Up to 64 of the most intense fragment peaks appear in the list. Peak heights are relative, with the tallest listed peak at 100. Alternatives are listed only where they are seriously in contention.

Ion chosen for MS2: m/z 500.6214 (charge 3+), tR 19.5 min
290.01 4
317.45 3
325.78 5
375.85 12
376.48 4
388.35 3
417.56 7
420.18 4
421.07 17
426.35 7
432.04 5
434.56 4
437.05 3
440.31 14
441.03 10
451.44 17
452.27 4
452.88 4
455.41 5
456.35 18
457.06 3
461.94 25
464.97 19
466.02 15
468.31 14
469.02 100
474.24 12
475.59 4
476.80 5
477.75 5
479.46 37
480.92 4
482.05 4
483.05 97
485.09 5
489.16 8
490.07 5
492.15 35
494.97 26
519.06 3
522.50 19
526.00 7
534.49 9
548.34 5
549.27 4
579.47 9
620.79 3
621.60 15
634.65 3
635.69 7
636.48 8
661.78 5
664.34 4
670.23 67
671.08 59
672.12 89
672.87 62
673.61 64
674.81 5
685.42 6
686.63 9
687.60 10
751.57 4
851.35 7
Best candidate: (tmtpro)-RC(cam)EEVAK(tmtpro) (confidence 0.90)
Mods: a TMTpro tag on the N-terminus, carbamidomethylation on C2 and a TMTpro tag on K7; Chemical formula: C51[13C]14H112N14[15N]4O19S; Theoretical neutral mass: 1498.8423 Da; Intensity explained: 10%; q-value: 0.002; Protein's organism: Homo sapiens; Residues whose order the peaks leave open: R1-E4
Fragment ions:
290.01 4 ?
317.45 3 ?
325.78 5 ?
375.85 12 y4++ or b3++
376.48 4 ?
388.35 3 ?
417.56 7 ?
420.18 4 ?
421.07 17 ?
426.35 7 ?
432.04 5 ?
434.56 4 ?
437.05 3 ?
440.31 14 b4++ or y5++
441.03 10 ?
451.44 17 y1
452.27 4 y1 isotope
452.88 4 ?
455.41 5 ?
456.35 18 ?
457.06 3 ?
461.94 25 ?
464.97 19 ?
466.02 15 ?
468.31 14 ?
469.02 100 ?
474.24 12 ?
475.59 4 ?
476.80 5 ?
477.75 5 ?
479.46 37 ?
480.92 4 ?
482.05 4 ?
483.05 97 ?
485.09 5 ?
489.16 8 ?
490.07 5 ?
492.15 35 ?
494.97 26 prec-H2O+++
519.06 3 ?
522.50 19 y2
526.00 7 ?
534.49 9 ?
548.34 5 ?
549.27 4 ?
579.47 9 ?
620.79 3 ?
621.60 15 y3
634.65 3 ?
635.69 7 ?
636.48 8 ?
661.78 5 ?
664.34 4 ?
670.23 67 ?
671.08 59 ?
672.12 89 ?
672.87 62 ?
673.61 64 ?
674.81 5 ?
685.42 6 ?
686.63 9 ?
687.60 10 ?
751.57 4 ?
851.35 7 ?

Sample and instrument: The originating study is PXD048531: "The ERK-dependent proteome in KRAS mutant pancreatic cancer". The sample derives from Homo sapiens. Experimental condition: material: cultured cells; health: pancreatic ductal adenocarcinoma (KRAS mutant); extract: total peptides (global proteome); multiplexed conditions: SCH772984 1 uM vs vehicle (DMSO), 1 h and 24 h; fraction: 16. Proteins were digested with trypsin. The fragmentation method was CID, and the measurements were made on Orbitrap Fusion Lumos. Fragment tolerance: 0.5 m/z.